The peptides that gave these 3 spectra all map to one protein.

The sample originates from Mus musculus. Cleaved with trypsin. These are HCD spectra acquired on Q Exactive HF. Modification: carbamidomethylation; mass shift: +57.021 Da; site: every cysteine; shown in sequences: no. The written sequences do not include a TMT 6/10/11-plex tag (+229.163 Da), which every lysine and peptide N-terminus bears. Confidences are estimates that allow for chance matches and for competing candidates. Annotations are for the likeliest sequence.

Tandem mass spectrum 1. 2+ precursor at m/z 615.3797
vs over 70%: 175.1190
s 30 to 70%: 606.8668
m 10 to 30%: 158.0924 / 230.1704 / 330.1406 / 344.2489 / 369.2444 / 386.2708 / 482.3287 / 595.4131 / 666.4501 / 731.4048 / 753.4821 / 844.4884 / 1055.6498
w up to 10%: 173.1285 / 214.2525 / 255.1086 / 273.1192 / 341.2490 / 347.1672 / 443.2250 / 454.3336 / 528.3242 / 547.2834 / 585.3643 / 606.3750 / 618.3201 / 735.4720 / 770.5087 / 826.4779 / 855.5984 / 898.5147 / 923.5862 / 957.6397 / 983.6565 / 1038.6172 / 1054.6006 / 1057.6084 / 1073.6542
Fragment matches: 175.1190 [y_1 +R] | 347.1672 [y_3 +GD] | 547.2834 [y_5 +SL] | 618.3201 [y_6 +A] | 731.4048 [y_7 +L] | 844.4884 [y_8 +I] | 386.2708 [b_1 +R] | 770.5087 [b_5] | 1055.6498 [b_8 +LGD] | 528.3242 [b_8++] | 158.0924 [y_1-NH3] | 273.1192 [y_2-NH3] | 330.1406 [y_3-NH3] | 443.2250 [y_4-NH3] | 826.4779 [y_8-H2O] | 482.3287 [b_2-NH3] | 595.4131 [b_3-NH3] | 666.4501 [b_4-NH3] | 753.4821 [b_5-NH3] | 923.5862 [b_7-NH3] | 1038.6172 [b_8-NH3] | 606.3750 [prec-H2O++] | 606.8668 [prec-NH3++] | 230.1704 [intact tag]
Sequence: RILASLGDR (prob. 0.99)

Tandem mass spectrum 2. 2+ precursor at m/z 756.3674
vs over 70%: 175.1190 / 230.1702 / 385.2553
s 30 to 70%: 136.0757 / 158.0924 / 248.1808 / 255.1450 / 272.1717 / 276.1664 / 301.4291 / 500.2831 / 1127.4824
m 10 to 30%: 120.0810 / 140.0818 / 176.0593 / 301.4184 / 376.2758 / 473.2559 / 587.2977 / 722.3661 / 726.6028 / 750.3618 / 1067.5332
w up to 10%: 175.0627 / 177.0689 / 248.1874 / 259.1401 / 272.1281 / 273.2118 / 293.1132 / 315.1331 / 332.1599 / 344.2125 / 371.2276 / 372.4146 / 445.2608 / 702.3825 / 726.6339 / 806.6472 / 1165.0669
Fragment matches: 175.1190 [y_1 +R] | 272.1717 [y_2 +P] | 385.2553 [y_3 +I] | 500.2831 [y_4 +D] | 344.2125 [b_1 +N] | 473.2559 [b_2 +E] | 587.2977 [b_3 +N] | 750.3618 [b_4 +Y] | 1127.4824 [b_7 +FDD] | 158.0924 [y_1-NH3] | 255.1450 [y_2-NH3] | 445.2608 [a_2] | 722.3661 [a_4] | 120.0810 [immonium F] | 136.0757 [immonium Y] | 230.1702 [intact tag]
Sequence: NENYFDDIPR (prob. 0.90)

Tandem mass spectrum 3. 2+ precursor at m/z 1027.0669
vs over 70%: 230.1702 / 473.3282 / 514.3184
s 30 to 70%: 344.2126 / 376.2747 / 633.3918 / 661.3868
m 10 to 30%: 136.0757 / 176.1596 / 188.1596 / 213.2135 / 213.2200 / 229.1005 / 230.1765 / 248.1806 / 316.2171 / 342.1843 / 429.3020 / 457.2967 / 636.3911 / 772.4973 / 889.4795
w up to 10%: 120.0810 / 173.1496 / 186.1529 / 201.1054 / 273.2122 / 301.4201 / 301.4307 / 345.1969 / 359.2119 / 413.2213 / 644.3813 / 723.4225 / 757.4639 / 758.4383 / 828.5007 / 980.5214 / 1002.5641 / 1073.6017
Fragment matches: 376.2747 [y_1 +K] | 473.3282 [y_2 +P] | 636.3911 [y_3 +Y] | 723.4225 [y_4 +S] | 980.5214 [y_6 +QE] | 344.2126 [b_1 +N] | 457.2967 [b_2 +L] | 514.3184 [b_3 +G] | 661.3868 [b_4 +F] | 758.4383 [b_5 +P] | 889.4795 [b_6 +M] | 1002.5641 [b_7 +L] | 1073.6017 [b_8 +A] | 316.2171 [a_1] | 429.3020 [a_2] | 633.3918 [a_4] | 201.1054 [PM-CO internal] | 229.1005 [PM internal] | 342.1843 [PML internal] | 413.2213 [PMLA internal] | 120.0810 [immonium F] | 136.0757 [immonium Y] | 230.1702 [intact tag]
Sequence: NLGFPMLAQESYPK (prob. 0.99)

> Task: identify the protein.
Ankyrin repeat and sterile alpha motif domain-containing protein 1B (Anks1b, Q8BIZ1).

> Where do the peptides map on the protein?
NLGFPMLAQESYPK (416-429), RILASLGDR (937-945), NENYFDDIPR (1003-1012).

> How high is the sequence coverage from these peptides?
The sequence coverage is 33 of 1259 residues, equal to 3%.